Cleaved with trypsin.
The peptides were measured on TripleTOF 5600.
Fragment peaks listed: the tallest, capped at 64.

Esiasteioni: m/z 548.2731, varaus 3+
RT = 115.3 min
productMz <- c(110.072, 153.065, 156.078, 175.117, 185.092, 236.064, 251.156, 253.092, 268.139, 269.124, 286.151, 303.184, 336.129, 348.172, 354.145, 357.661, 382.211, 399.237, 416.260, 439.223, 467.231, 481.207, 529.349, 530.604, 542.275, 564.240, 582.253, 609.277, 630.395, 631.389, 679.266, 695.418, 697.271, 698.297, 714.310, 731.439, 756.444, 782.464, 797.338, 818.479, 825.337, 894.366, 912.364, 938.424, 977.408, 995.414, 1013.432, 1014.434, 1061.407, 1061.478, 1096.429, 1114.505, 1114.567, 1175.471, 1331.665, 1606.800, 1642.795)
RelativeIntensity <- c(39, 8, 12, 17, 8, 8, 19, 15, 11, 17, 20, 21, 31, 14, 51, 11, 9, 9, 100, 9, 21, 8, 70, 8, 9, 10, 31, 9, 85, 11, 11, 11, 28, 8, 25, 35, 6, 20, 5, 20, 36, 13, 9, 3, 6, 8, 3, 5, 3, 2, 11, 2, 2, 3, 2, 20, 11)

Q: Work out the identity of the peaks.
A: y1 +R (175.117), y3 +LQ (416.260), y4 +L (529.349), y5 +T (630.395), y6 +T (731.439), y7 +S (818.479), b3 +TDH (354.145), b4 +L (467.231), b5 +D (582.253), b6 +D (697.271), b7 +Q (825.337), b8 +S (912.364), b9 +T (1013.432), y2-NH3 (286.151), y3-NH3 (399.237), b3-H2O (336.129), b5-H2O (564.240), b6-H2O (679.266), b8-H2O (894.366), b9-H2O (995.414), a7 (797.338), p-H2O 3+ (542.275), p (1642.795), int(DH) (253.092), int(DHLD) (481.207), immonium H (110.072)

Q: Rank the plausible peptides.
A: TDHLDDQSTTLLQR
Reliability: near certain, 99%

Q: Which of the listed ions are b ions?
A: b3, b4, b5, b6, b7, b8 and b9.